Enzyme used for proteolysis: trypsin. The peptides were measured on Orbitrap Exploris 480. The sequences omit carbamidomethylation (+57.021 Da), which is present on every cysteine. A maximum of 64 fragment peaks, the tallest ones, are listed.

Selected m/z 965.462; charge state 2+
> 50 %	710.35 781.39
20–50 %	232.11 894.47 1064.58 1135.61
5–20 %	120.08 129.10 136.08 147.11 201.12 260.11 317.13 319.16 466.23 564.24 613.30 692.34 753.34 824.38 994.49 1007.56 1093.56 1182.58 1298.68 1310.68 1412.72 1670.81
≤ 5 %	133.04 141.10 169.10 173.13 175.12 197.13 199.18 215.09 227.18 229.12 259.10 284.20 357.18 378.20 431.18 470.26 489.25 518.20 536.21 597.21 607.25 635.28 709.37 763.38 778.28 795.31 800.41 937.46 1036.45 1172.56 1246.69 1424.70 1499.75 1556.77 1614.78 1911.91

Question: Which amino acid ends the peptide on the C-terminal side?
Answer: K (lysine).

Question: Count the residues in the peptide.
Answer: It contains 19 residues.

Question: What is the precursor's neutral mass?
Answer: Taking the proton mass 1.00728 off the m/z and then multiplying by 2 gives 1928.909 Da.

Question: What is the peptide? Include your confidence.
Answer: CVGGGSNYAGLIAPFFGDK
Confidence: high, 99%

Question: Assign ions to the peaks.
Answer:
m/z 147.11: y1
m/z 319.16: y3
m/z 466.23: y4
m/z 613.30: y5
m/z 710.35: y6
m/z 781.39: y7
m/z 894.47: y8
m/z 1007.56: y9
m/z 1064.58: y10
m/z 1135.61: y11
m/z 1298.68: y12
m/z 1412.72: y13
m/z 1499.75: y14
m/z 1556.77: y15
m/z 1670.81: y17
m/z 260.11: b2
m/z 317.13: b3
m/z 431.18: b5
m/z 518.20: b6
m/z 795.31: b8
m/z 1036.45: b11
m/z 129.10: y1-H2O
m/z 692.34: y6-H2O
m/z 763.38: y7-H2O
m/z 778.28: b8-NH3
m/z 133.04: a1
m/z 232.11: a2
m/z 141.10: internal AP-CO
m/z 169.10: internal AP
m/z 199.18: internal LI-CO
m/z 227.18: internal LI
m/z 259.10: internal GSN
m/z 284.20: internal GLI
m/z 564.24: internal PFFGD
m/z 120.08: Imm-F
m/z 136.08: Imm-Y